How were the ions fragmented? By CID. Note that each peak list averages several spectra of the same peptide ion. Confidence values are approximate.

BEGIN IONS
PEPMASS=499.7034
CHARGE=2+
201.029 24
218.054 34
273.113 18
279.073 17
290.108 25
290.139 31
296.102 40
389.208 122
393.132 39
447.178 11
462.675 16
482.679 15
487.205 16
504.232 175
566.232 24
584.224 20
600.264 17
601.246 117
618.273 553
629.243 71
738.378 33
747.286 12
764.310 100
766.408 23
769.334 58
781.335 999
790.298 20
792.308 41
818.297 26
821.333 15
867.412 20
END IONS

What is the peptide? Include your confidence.
#1 GC[Carbamidomethyl]YNDVDR: 0.99

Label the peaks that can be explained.
218.054 -> b2, 273.113 -> y2-NH3, 290.139 -> y2, 389.208 -> y3, 393.132 -> int. YND, 462.675 -> y7-NH3(2+), 487.205 -> y4-NH3, 504.232 -> y4, 600.264 -> y5-H2O, 601.246 -> y5-NH3, 618.273 -> y5, 764.310 -> y6-NH3, 781.335 -> y6

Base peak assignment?
The ion observed at m/z 781.335 is y6. It represents the last 6 residues (YNDVDR), charge 1+.

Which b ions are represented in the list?
b2.

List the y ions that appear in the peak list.
y2, y3, y4, y5 and y6.

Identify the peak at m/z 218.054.
The ion b2 gives the peak at m/z 218.054; it corresponds to the first 2 residues (GC), charge 1+.